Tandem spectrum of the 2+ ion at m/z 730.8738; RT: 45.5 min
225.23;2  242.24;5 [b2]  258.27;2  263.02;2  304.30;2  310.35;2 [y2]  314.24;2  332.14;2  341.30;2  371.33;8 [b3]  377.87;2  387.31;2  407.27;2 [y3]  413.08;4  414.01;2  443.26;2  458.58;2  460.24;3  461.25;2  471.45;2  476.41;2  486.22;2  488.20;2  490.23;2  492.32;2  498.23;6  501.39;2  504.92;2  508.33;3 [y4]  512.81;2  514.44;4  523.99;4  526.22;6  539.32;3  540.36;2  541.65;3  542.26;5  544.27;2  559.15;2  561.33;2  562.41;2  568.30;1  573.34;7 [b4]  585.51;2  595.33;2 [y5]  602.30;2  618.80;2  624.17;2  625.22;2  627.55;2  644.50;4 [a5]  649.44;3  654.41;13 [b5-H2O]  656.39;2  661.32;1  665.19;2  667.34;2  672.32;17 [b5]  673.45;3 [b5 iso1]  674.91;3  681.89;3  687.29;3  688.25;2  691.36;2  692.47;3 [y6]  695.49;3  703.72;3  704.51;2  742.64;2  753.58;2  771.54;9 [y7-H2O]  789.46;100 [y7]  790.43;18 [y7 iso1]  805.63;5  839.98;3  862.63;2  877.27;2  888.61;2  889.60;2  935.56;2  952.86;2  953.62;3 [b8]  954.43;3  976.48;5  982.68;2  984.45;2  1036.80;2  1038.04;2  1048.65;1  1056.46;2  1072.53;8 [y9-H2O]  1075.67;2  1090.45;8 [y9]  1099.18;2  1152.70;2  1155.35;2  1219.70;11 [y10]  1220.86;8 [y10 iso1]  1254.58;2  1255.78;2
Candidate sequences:
- IQEW[Oxidation]VPPSTPYK (confidence 0.90)
Modified residues: oxidation on W4; Monoisotopic mass: 1459.7347 Da; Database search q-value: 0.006; Protein match: NADH dehydrogenase [ubiquinone] 1 alpha subcomplex subunit 12 (NDUFA12, A0A4X1SJF2); Protein positions: 134-145; Organism: Sus scrofa; Precursor neutral mass: 1459.733 Da

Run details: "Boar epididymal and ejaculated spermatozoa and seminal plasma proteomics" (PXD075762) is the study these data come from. organism=Sus scrofa domesticus. Recorded for this sample: strain: Pietrain; material: epididymal spermatozoa; health: mature fertile; fraction: gel band 17; extract: SDS extraction, SDS-PAGE in-gel tryptic digest. The digesting enzyme was trypsin. For these measurements the instrument was LTQ Orbitrap Velos and fragmentation was done by CID. The fragment scans are low resolution (about ±0.5 m/z).